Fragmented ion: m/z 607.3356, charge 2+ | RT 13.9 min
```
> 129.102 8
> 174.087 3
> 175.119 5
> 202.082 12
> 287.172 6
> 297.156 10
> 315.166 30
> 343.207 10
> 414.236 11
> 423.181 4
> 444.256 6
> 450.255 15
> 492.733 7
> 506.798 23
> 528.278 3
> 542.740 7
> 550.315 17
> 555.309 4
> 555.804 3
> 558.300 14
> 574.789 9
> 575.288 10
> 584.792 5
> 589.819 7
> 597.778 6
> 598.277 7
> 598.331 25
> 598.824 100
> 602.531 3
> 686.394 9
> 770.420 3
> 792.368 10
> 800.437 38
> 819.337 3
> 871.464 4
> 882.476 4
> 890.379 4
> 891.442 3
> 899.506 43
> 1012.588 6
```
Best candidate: NSIVNKNTPAR
Chance of being right: 99%
Mass error: -0.7 ppm
Backbone bonds with an ion: 9 of 10
Stretches of unproven order: P9-A10
Interpreted peaks:
174.087 → a2
175.119 → y1
202.082 → b2
287.172 → a3
297.156 → b3-H2O
315.166 → b3
343.207 → y3
414.236 → b4
444.256 → y4
450.255 → y8 2+
506.798 → y9 2+
528.278 → b5
550.315 → y10 2+
558.300 → y5
598.331 → precursor-H2O 2+
598.824 → precursor-NH3 2+
686.394 → y6
770.420 → b7
800.437 → y7
871.464 → b8
882.476 → y8-NH3
899.506 → y8
1012.588 → y9

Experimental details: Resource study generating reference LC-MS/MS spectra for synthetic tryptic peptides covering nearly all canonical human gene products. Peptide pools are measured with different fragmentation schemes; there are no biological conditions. The sample: run type: standard. Fragmentation type: HCD. No biological sample was used; the peptides were synthesised.